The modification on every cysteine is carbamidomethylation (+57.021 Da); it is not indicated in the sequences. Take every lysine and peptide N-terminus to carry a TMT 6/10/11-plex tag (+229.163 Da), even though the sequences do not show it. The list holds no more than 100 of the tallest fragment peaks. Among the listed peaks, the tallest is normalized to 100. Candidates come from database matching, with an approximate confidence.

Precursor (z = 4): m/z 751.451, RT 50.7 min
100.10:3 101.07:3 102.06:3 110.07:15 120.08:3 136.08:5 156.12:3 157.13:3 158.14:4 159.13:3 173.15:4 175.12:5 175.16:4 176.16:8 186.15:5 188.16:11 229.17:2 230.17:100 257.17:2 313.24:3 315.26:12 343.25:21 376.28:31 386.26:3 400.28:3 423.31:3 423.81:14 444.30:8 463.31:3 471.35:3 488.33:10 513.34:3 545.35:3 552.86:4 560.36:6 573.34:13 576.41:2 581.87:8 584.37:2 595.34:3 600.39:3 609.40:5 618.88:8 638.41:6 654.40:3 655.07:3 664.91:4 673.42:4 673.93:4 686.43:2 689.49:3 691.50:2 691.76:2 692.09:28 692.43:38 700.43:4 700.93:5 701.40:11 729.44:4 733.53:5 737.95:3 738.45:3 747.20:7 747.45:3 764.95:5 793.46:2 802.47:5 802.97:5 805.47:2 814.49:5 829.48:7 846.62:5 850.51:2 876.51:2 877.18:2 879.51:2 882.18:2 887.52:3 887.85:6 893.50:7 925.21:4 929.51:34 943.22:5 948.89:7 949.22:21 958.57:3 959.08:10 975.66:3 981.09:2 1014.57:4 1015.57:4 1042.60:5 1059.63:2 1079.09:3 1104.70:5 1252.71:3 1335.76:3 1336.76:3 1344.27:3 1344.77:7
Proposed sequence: LTEQLDLKEEQIEELKK [0.99]
Modified residues: only the fixed ones
Share of listed intensity explained: 67%
Species: Mus musculus
Observed mass: 3001.775 Da
What each peak is: 101.07: immonium Q, 102.06: immonium E, 230.17: intact tag, 315.26: a1, 343.25: b1, 376.28: y1, 423.81: y3^2+, 444.30: b2, 471.35: internal LK, 488.33: y4^2+, 545.35: a3, 552.86: y5^2+, 573.34: b3, 600.39: y6-H2O^2+, 609.40: y6^2+, 654.40: y10^3+, 664.91: y7-NH3^2+, 673.42: y7^2+, 673.93: y7^2+ isotope, 692.09: y11^3+, 692.43: y11^3+ isotope, 700.43: b8^2+, 700.93: b8^2+ isotope, 701.40: b4, 729.44: y8-NH3^2+, 733.53: y2, 737.95: y8^2+, 738.45: y8^2+ isotope, 747.20: parent-NH3^4+, 747.45: parent-NH3^4+ isotope, 764.95: b9^2+, 793.46: y9-H2O^2+, 802.47: y9^2+, 802.97: y9^2+ isotope, 814.49: b5, 829.48: b10^2+, 846.62: y3, 876.51: b16^3+, 887.52: y16^3+, 887.85: y16^3+ isotope, 893.50: b11^2+, 929.51: b6, 975.66: y4, 981.09: y10^2+, 1014.57: b13^2+, 1042.60: b7, 1079.09: b14^2+, 1104.70: y5

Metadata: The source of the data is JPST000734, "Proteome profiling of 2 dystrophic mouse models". Species of origin: Mus musculus. Conditions of this sample: strain: C57BL/6 background; material: tibialis anterior muscle; health: mixed: healthy and Duchenne muscular dystrophy models; multiplexed genotypes: wild type, mdx, mdx52 (3 mice each); fraction: IEF fraction 50. The peptides come from proteins digested with trypsin. Instrument and fragmentation method: Q Exactive, HCD.